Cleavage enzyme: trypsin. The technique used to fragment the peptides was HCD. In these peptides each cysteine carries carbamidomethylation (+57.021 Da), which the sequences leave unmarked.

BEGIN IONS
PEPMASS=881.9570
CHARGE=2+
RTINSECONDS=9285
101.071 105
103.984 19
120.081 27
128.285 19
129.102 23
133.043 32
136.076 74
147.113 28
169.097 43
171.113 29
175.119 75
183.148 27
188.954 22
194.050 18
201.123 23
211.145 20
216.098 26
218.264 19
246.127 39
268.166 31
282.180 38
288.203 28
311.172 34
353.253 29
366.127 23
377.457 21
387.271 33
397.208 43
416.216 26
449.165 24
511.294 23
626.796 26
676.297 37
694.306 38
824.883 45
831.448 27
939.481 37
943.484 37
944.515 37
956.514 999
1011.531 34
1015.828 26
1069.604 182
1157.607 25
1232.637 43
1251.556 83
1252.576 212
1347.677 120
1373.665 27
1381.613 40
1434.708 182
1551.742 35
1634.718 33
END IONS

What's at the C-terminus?
R, arginine.

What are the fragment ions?
m/z 175.119: y1 +R
m/z 288.203: y2 +L
m/z 387.271: y3 +V
m/z 956.514: y8
m/z 1069.604: y9 +I
m/z 1347.677: y11 +N(deam)Y
m/z 1434.708: y12 +S
m/z 201.123: b2 +IS
m/z 416.216: b4 +QS
m/z 694.306: b6 +N(deam)Y
m/z 939.481: y8-NH3
m/z 311.172: b3-H2O
m/z 676.297: b6-H2O
m/z 183.148: int. IP-CO
m/z 211.145: int. IP
m/z 216.098: int. SQ
m/z 366.127: int. SN(deam)Y
m/z 101.071: Imm-Q
m/z 136.076: Imm-Y

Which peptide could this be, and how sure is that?
ISQSN(deam)YIPTQQDVLR
Confidence: very strong, 99%
Other candidates: none close

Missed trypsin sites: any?
Count: 0.

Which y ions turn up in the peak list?
y1, y2, y3, y8, y9, y11 and y12.

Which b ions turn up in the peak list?
b2, b4 and b6.

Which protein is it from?
Guanine nucleotide-binding protein G(i) subunit alpha-3 (GNAI3, P08754), residues 162 to 176.